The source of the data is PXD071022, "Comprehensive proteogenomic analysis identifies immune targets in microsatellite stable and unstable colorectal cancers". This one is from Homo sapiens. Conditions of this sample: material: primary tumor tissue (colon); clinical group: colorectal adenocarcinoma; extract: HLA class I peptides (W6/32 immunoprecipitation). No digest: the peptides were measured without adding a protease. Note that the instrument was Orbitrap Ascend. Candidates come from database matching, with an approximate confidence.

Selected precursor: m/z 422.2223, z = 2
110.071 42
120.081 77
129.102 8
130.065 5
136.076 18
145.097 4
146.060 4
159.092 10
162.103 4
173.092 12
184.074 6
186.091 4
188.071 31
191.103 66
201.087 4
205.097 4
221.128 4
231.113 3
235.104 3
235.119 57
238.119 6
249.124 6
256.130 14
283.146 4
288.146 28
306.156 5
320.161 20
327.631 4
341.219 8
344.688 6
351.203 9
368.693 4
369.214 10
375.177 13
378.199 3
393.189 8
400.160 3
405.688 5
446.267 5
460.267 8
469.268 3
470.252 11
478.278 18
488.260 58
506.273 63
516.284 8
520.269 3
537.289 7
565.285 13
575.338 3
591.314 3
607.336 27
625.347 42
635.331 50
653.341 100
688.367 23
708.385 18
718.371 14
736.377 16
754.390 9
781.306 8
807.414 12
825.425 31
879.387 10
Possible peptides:
  HPASLFTA (confidence 99%)
PTMs: none | Chemical formula: C39H58N10O11 | Calculated mass: 842.4287 Da | Precursor error: +1.7 ppm | Intensity explained: 70% | Bonds covered: 6 of 7 | Protein match: Probable fibrosin-1 (FBRS, Q9HAH7) | Neutral mass: 842.430 Da
Fragment assignments: 110.071: Imm-H, 120.081: Imm-F, 173.092: y(2)-H2O, 191.103: y(2), 221.128: FT-CO internal, 231.113: FT-H2O internal, 235.119: b(2), 238.119: PAS-H2O internal, 249.124: FT internal, 256.130: PAS internal, 288.146: b(3)-H2O, 306.156: b(3), 320.161: y(3)-H2O, 368.693: b(7)-H2O 2+, 369.214: PASL internal, 375.177: b(4)-H2O, 393.189: b(4), 478.278: a(5), 488.260: b(5)-H2O, 506.273: b(5), 516.284: PASLF internal, 591.314: y(6)-H2O, 625.347: a(6), 635.331: b(6)-H2O, 653.341: b(6), 688.367: y(7)-H2O, 736.377: b(7)-H2O, 754.390: b(7)